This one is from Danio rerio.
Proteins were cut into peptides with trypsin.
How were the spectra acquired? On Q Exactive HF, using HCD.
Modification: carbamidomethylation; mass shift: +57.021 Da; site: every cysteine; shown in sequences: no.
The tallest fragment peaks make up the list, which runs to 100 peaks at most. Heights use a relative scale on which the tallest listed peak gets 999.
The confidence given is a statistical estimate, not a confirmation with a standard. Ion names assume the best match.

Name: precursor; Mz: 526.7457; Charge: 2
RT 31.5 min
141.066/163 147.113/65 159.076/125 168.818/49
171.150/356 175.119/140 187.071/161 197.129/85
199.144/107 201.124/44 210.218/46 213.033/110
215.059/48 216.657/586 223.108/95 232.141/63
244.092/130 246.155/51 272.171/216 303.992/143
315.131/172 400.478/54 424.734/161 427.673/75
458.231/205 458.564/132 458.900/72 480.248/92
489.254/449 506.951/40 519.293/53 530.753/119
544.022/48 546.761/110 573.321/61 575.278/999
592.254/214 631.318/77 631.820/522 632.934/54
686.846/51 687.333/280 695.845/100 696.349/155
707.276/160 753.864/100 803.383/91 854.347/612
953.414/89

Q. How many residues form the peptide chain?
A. It contains 8 residues.

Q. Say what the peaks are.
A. 175.119 y1; 592.254 y4; 707.276 y5; 854.347 y6; 427.673 y6²⁺; 953.414 y7; 199.144 b2; 171.150 a2

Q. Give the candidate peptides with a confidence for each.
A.
1. VVFDCQER - near certain, 99%

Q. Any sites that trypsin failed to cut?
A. There are none.

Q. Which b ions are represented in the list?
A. b2.